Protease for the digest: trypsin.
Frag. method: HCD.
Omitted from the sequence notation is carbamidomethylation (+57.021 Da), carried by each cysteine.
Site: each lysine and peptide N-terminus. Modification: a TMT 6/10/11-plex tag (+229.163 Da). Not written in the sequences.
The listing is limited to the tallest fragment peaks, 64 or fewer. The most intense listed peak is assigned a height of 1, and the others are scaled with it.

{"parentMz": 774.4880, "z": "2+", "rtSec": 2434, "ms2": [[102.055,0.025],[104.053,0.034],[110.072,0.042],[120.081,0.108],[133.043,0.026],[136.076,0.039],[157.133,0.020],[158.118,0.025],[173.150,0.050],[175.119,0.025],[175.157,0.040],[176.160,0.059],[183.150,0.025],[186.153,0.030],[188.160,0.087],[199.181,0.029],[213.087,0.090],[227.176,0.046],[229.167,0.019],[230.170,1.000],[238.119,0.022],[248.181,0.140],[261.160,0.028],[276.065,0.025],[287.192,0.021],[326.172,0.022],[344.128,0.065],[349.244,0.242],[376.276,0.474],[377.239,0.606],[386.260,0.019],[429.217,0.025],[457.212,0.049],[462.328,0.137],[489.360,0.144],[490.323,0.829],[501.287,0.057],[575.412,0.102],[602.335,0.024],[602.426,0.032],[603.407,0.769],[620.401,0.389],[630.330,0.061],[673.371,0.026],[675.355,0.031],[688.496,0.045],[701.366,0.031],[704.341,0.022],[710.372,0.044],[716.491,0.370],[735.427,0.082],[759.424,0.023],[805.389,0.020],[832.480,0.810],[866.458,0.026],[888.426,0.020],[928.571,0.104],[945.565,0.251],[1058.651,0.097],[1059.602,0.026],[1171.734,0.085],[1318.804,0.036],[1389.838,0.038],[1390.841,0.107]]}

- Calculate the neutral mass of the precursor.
  1546.961 Da = 2 × (m/z − 1.00728).

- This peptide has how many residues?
  It has 9 residues.

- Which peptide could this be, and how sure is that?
  FLILPDMLK
Reliability: almost certain, 99%

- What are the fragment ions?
  104.053 immonium M, 120.081 immonium F, 199.181 int(LI-CO), 213.087 int(PD), 227.176 int(LI), 230.170 whole tag, 326.172 int(LPD), 344.128 int(PDM), 349.244 a1, 376.276 y1, 377.239 b1, 457.212 int(LPDM), 462.328 a2, 489.360 y2, 490.323 b2, 575.412 a3, 603.407 b3, 620.401 y3, 688.496 a4, 716.491 b4, 735.427 y4, 832.480 y5, 928.571 b6, 945.565 y6, 1058.651 y7, 1059.602 b7, 1171.734 y8

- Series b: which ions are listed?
  b1, b2, b3, b4, b6 and b7.

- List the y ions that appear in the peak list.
  y1, y2, y3, y4, y5, y6, y7 and y8.

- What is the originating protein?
  Small nuclear ribonucleoprotein Sm D3 (SNRPD3, P62318), residues 70 to 78.

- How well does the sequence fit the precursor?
  m/z (calc) = 774.4854; error = +3.4 ppm.